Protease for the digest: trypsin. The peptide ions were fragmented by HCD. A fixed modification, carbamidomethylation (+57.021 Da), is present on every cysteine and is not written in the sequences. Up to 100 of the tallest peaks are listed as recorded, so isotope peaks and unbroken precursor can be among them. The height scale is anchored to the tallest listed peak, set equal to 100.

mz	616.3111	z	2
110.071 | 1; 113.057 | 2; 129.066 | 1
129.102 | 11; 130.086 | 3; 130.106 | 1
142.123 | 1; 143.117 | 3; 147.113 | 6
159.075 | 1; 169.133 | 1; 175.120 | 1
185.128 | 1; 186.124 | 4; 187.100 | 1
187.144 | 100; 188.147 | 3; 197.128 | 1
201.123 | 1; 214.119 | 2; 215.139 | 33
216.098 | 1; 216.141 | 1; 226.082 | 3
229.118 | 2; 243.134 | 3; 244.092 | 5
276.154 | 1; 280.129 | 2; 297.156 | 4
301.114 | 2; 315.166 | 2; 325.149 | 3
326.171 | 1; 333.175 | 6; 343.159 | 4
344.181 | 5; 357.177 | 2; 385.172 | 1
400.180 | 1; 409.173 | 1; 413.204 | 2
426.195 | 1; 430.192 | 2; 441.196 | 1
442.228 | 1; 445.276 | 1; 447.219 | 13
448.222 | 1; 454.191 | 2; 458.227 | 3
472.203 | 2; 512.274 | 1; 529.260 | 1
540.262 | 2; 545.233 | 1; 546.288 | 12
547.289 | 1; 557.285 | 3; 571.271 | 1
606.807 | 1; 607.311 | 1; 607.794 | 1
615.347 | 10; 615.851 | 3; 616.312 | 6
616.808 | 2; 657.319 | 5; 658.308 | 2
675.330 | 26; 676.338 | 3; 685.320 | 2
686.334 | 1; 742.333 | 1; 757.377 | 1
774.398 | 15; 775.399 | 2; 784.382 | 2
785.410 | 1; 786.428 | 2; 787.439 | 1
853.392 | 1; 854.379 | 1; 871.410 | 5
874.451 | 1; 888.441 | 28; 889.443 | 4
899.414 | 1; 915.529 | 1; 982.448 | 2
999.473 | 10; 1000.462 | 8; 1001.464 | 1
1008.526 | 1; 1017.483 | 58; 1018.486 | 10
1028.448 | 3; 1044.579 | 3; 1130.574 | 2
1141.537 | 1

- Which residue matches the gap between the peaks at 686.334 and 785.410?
  The step is 99.076; valine (V) has residue mass 99.068 and matches it.

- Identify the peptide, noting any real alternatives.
  1. TLENVEVNGEK - firm

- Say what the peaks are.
  y1-H2O+ 129.102, y1-NH3+ 130.086, y1-H2O+ isotope 130.106, y1+ 147.113, internal NV-CO 186.124, a2+ 187.144, a2+ isotope 188.147, b2-H2O+ 197.128, internal VE-CO 201.123, internal NV 214.119, b2+ 215.139, internal EN-CO 216.098, b2+ isotope 216.141, internal EN-H2O 226.082, internal VE 229.118, internal LE 243.134, internal EN 244.092, y2+ 276.154, internal NGE 301.114, y3-H2O+ 315.166, internal ENV-H2O 325.149, b3-H2O+ 326.171, y3+ 333.175, internal ENV 343.159, b3+ 344.181, internal LEN 357.177, internal EVNG 400.180, y4-NH3+ 430.192, b4-NH3+ 441.196, internal NVEV 442.228, y4+ 447.219, y4+ isotope 448.222, b4+ 458.227, internal ENVE 472.203, y5-NH3+ 529.260, b5-NH3+ 540.262, y5+ 546.288, y5+ isotope 547.289, precursor-H2O++ 607.311, precursor-NH3++ 607.794, precursor++ 616.312, precursor++ isotope 616.808, y6-H2O+ 657.319, y6-NH3+ 658.308, y6+ 675.330, y6+ isotope 676.338, b6+ 686.334, y7-NH3+ 757.377, y7+ 774.398, y7+ isotope 775.399, b7+ 785.410, y8-NH3+ 871.410, y8+ 888.441, y8+ isotope 889.443, y9-H2O+ 999.473, y9-NH3+ 1000.462, y9-NH3+ isotope 1001.464, y9+ 1017.483, y9+ isotope 1018.486, y10+ 1130.574

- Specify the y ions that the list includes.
  y1, y2, y3, y4, y5, y6, y7, y8, y9 and y10.

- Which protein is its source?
  Peptidyl-prolyl cis-trans isomerase D (Ppid, Q9CR16, Mus musculus), residues 161 to 171.